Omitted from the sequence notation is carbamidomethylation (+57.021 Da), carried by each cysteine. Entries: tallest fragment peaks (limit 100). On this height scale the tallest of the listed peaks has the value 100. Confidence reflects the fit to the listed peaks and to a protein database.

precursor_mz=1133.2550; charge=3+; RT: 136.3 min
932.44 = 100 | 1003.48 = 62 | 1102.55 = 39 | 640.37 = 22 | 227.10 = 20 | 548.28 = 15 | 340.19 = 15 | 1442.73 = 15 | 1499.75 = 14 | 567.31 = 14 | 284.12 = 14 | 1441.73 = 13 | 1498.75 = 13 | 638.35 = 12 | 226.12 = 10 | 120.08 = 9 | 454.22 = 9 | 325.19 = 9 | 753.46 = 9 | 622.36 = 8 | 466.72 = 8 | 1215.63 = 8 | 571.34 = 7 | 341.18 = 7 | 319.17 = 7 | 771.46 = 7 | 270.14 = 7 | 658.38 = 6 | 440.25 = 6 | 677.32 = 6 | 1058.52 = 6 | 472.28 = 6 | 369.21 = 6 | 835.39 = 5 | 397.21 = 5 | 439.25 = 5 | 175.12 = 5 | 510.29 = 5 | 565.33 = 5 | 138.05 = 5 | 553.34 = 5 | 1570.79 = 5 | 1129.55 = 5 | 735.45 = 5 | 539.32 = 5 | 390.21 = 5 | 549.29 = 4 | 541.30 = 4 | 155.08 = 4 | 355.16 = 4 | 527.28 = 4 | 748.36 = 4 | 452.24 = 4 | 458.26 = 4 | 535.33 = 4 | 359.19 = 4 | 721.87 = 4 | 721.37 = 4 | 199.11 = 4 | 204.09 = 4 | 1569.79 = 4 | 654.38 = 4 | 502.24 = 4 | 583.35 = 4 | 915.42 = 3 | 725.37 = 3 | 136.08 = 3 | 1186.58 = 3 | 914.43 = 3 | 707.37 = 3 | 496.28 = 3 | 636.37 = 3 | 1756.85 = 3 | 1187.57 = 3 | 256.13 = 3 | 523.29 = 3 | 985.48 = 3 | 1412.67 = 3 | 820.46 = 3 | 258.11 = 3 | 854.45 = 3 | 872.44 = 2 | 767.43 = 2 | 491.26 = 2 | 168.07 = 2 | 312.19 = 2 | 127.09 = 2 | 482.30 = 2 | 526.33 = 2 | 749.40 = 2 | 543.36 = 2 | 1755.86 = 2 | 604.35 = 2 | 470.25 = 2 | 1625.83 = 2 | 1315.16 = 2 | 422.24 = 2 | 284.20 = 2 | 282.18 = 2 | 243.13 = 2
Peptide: VSTLGISLPQVELASFGEAGPEIVAPSAEGTAGSR
Reliability: high, 99%
Calculated monoisotopic mass: 3396.7413 Da
Precursor error: +0.6 ppm
Cleavages seen: 20 of 34
Observed mass: 3396.743 Da
Residues the ladder does not order: V1-G5, P9-F16, G17-E18, P21-E22, G33-S34
Ions assigned: 932.44 y10; 1003.48 y11; 1102.55 y12; 640.37 b7-18; 227.10 int(PE); 548.28 y6; 340.19 int(PEI); 1442.73 y15 13C; 1499.75 y16 13C; 567.31 int(PQVEL); 284.12 int(GPE); 1441.73 y15; 1498.75 y16; 638.35 int(PQVELA); 226.12 int(PQ); 120.08 immonium F; 325.19 int(PQV); 753.46 b8-18; 466.72 y10^2+; 1215.63 y13; 571.34 b6; 319.17 y3; 771.46 b8; 270.14 b3-18; 658.38 b7; 440.25 b5-18; 677.32 y7; 835.39 y9; 397.21 int(GPEI); 439.25 int(PEIV); 175.12 y1; 510.29 int(PEIVA); 553.34 b6-18; 1570.79 y17 13C; 390.21 y4; 155.08 int(GP); 355.16 int(EAGP); 748.36 y8; 458.26 b5; 359.19 int(STLG); 721.87 y15^2+ 13C; 721.37 y15^2+; 199.11 int(PE-28); 1569.79 y17; 502.24 y11^2+; 915.42 y10-17; 914.43 y10-18; 1756.85 y19 13C; 256.13 int(APS); 985.48 y11-18; 258.11 int(GEA); 491.26 y5; 127.09 int(GP-28); 1755.86 y19; 284.20 int(LGI); 243.13 int(EL)

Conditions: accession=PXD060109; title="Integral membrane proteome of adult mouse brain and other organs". Material from Mus musculus was analysed. Conditions of this sample: genotype: wild type; material: lung; extract: integral membrane fraction (carbonate-extracted); time: adult. Protease used: trypsin.